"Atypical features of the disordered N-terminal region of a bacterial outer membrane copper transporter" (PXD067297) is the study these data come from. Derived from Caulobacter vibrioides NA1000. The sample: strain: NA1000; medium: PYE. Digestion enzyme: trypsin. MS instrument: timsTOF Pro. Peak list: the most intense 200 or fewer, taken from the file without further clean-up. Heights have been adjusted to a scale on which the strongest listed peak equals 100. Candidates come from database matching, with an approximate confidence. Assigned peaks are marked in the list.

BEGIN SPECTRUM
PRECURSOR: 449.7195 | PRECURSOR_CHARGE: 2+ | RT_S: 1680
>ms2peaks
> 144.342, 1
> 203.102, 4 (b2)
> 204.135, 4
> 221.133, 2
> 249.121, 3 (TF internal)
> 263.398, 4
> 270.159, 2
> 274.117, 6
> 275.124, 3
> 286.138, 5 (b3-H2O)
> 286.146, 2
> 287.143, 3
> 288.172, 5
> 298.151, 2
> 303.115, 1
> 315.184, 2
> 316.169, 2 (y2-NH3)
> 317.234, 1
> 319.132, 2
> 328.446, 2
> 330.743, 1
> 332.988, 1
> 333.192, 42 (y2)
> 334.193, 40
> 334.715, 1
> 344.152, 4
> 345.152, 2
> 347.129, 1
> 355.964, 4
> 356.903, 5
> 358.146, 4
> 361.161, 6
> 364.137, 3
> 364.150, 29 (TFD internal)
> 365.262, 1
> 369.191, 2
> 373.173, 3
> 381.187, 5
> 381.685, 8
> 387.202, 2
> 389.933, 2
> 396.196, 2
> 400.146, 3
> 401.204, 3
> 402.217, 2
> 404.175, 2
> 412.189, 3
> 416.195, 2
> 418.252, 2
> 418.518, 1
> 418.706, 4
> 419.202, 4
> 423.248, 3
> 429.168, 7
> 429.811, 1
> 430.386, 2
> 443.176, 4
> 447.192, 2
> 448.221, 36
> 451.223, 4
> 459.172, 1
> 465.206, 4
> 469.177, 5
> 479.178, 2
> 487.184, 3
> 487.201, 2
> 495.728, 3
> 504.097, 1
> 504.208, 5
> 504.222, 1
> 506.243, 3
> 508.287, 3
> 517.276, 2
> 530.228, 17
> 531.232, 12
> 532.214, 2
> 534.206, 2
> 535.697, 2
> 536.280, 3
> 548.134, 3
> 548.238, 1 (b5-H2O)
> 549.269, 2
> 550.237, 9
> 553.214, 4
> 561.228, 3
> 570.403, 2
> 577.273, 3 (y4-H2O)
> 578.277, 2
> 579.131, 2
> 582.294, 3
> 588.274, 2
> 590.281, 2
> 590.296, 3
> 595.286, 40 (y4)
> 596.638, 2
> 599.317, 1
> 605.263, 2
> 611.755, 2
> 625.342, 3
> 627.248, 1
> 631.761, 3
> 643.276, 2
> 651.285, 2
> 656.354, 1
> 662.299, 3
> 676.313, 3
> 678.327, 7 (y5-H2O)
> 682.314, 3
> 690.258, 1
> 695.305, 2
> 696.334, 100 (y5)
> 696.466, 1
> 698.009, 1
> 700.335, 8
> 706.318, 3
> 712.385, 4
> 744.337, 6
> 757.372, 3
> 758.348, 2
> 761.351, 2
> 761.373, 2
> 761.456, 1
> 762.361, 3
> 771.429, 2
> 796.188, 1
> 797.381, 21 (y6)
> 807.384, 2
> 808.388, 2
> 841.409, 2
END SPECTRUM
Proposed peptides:
  TTTFDWK: 95%
Mods: none | Molecular formula: C42H59N9O13 | Theoretical neutral mass: 897.4232 Da | Share of listed intensity explained: 38% | Backbone bonds with an ion: 4 of 6 | Species: Caulobacter vibrioides | Order taken from the database: F4-D5, W6-K7